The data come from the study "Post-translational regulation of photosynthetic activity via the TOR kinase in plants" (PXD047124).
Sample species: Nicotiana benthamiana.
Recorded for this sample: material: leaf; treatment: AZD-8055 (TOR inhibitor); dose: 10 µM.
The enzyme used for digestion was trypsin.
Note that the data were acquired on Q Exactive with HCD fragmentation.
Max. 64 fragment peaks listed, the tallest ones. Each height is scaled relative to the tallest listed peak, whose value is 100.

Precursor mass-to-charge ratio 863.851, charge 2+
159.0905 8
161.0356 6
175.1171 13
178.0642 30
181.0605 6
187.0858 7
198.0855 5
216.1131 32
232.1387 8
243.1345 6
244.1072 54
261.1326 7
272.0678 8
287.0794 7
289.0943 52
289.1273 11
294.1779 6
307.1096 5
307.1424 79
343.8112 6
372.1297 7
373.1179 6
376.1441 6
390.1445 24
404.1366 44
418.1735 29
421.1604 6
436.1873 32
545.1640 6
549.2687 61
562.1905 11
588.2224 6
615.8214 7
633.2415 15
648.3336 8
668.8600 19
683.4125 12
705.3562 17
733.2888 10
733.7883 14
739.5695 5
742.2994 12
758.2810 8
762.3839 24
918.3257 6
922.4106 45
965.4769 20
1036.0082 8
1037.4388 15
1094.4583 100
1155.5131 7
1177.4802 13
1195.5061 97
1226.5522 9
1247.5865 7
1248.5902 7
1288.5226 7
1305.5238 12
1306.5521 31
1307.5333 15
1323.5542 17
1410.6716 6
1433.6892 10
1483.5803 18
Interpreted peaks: {"y10": 1094.4583, "y11": 1195.5061, "y2": 307.1424, "y4": 549.2687, "b2": 244.1072, "int(C(cam)Q)": 289.0943, "y8": 922.4106, "b3": 404.1366, "a2": 216.1131, "y3": 436.1873, "y12-17": 1306.5521, "y3-18": 418.1735, "y7": 762.3839, "int(C(cam)QT)": 390.1445, "y13": 1483.5803, "y6": 705.3562, "y12": 1323.5542, "y9": 1037.4388, "b5": 633.2415, "y13-17^2": 733.7883, "y11-18": 1177.4802, "y13^2": 742.2994, "y13-18^2": 733.2888, "Imm-W": 159.0905, "y5": 648.3336, "int(C(cam)QT-18)": 372.1297, "int(LE)": 243.1345, "a3": 376.1441}
Ranked matches:
- GWC(cam)QTGDC(cam)GGVLEC(cam)K [0.99]
Elemental formula: C69H107N21O25S3
Matched intensity: 73%
Bond coverage: 12 of 14
Measured neutral mass: 1725.687 Da
Order not shown by the fragments: G1-W2, C14-K15